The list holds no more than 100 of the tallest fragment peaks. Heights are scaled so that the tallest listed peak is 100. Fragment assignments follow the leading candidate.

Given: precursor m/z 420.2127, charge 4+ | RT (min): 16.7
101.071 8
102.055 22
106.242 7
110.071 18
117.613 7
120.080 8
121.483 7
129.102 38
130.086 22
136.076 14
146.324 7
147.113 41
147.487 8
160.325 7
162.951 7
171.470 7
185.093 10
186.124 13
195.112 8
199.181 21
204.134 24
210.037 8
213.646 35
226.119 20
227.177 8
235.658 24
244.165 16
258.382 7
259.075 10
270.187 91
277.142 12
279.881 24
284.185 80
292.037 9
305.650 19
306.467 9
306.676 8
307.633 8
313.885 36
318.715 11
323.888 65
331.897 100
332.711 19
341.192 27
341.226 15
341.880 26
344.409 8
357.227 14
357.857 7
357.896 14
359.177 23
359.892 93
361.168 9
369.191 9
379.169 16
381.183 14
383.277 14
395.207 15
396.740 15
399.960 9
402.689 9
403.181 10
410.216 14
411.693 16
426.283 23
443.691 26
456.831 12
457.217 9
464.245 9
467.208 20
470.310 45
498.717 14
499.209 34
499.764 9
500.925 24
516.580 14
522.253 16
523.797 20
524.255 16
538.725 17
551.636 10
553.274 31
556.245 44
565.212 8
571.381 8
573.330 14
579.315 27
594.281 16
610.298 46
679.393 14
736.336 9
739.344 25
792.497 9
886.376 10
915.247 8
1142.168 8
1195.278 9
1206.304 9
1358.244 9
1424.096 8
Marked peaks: b5++ = 284.185, y6+ = 610.298, b4+ = 470.310, y10++ = 556.245, y1+ = 147.113, y1-H2O+ = 129.102, y9-NH3++ = 499.209, y5+ = 553.274, y3+ = 341.192, y8++ = 443.691, y7+ = 739.344, y2+ = 204.134, b4++ = 235.658, immonium E = 102.055, y1-NH3+ = 130.086, a2+ = 199.181, y6++ = 305.650, b6++ = 332.711, immonium H = 110.071, y8-CH4SO++ = 411.693, y14+++ = 522.253, b7++ = 396.740, b3+ = 383.277, y9-H2O++ = 498.717, internal LRS = 357.227, y2-H2O+ = 186.124, y5++ = 277.142, y8+ = 886.376, y5+++ = 185.093, y7-H2O++ = 361.168, b2+ = 227.177, immonium Q = 101.071
Best candidate: LLRSPPQM[+15.9949]EGPDHGK
P(correct): 99%
Competing matches: none close
Elemental formula: C71H116N22O23S
Calculated monoisotopic mass: 1676.8304 Da
Protein's organism: Homo sapiens
Precursor neutral mass: 1676.822 Da

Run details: Sample origin: Homo sapiens. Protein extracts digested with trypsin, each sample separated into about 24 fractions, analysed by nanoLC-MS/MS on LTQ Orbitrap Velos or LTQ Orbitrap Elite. The digesting enzyme was trypsin. Fragmentation mode: HCD.